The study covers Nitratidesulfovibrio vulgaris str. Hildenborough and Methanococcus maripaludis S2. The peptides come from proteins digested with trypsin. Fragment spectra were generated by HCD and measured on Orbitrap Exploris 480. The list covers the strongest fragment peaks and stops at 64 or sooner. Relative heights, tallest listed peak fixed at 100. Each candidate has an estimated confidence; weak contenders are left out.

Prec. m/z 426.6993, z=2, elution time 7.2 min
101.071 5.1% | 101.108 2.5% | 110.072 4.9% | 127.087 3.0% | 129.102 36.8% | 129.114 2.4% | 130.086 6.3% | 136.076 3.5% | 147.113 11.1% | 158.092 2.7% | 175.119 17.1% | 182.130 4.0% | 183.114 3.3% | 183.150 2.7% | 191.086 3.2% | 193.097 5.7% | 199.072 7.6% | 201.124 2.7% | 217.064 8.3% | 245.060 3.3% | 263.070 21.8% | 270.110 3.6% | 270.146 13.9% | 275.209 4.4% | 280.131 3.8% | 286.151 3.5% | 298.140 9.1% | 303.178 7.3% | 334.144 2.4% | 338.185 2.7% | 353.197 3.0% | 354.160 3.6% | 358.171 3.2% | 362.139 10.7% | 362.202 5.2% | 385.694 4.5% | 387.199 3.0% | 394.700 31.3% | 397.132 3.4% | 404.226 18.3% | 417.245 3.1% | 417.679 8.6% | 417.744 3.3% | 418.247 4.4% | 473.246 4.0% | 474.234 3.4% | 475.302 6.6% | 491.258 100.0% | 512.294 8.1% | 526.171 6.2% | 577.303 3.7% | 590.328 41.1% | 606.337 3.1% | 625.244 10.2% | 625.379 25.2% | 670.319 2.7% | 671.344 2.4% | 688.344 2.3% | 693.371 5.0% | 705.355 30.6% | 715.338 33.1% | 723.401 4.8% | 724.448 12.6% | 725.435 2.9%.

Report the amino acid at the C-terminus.
Residue: arginine (R).

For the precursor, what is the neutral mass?
Neutral mass: 851.384 Da; formula: (m/z − 1.00728) × 2.

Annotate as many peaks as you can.
- y1, 175.119
- y2, 303.178
- y3, 404.226
- y4, 491.258
- y5, 590.328
- y6, 705.355
- b2, 263.070
- b3, 362.139
- y1-NH3, 158.092
- y2-NH3, 286.151
- y3-NH3, 387.199
- y4-H2O, 473.246
- y4-NH3, 474.234
- b2-CH4SO, 199.072
- b2-H2O, 245.060
- b3-CH4SO, 298.140
- a3, 334.144
- precursor-CH4SO++, 394.700
- Imm-Q, 101.071
- Imm-R, 129.114

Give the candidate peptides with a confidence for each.
M[+15.9949]DVSTQR, very high

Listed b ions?
b2 and b3.

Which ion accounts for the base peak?
The peak at m/z 491.258 is the ion y4, which here means the last 4 residues (STQR), charge 1+.

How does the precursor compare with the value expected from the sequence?
The m/z calculates to 426.6976, so the error is +3.9 ppm.

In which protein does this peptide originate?
Large ribosomal subunit protein eL19 (rpl19e, Q6LXD5, Methanococcus maripaludis), residues 1 to 7.